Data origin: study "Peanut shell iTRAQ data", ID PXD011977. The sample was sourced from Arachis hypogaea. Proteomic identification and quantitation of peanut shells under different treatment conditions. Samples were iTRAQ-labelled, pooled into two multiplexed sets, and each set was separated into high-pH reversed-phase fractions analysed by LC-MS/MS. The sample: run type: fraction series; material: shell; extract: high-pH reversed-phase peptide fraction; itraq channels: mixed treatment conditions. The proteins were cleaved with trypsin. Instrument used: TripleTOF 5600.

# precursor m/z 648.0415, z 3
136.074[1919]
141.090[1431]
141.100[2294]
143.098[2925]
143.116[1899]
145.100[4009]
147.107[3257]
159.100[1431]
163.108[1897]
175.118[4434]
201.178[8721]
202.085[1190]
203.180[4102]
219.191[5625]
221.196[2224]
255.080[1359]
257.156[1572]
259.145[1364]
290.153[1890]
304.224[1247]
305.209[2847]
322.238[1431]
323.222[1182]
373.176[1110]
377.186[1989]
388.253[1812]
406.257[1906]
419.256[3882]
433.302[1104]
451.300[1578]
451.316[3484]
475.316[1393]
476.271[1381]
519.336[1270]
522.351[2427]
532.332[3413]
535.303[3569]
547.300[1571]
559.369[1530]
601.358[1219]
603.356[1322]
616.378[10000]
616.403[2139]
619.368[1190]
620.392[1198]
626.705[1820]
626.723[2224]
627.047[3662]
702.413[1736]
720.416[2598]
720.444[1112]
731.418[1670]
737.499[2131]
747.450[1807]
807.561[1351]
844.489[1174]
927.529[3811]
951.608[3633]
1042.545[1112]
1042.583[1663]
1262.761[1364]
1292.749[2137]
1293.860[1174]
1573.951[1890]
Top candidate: [iTRAQ8plex]-K[iTRAQ8plex]VDM[Oxidation]LDGVSVVR (99%)
Formula: C70[13C]14H148N22[15N]2O25S; Theoretical neutral mass: 1941.1179 Da; Precursor mass error: -7.8 ppm; Share of listed intensity explained: 17%; Backbone bonds with an ion: 4 of 11; Source protein: Large ribosomal subunit protein uL6 alpha-beta domain-containing protein (Ahy_B04g069768, A0A444ZDI4); Precursor neutral mass: 1941.103 Da; Residues the ladder does not order: K1-D3, L5-D6, G7-V11
Ion assignments: y1 = 175.118 | y6 = 616.378 | y8 = 844.489 | b3 = 951.608 | y2-17 = 257.156 | y9-64 = 927.529 | b6-64 = 1262.761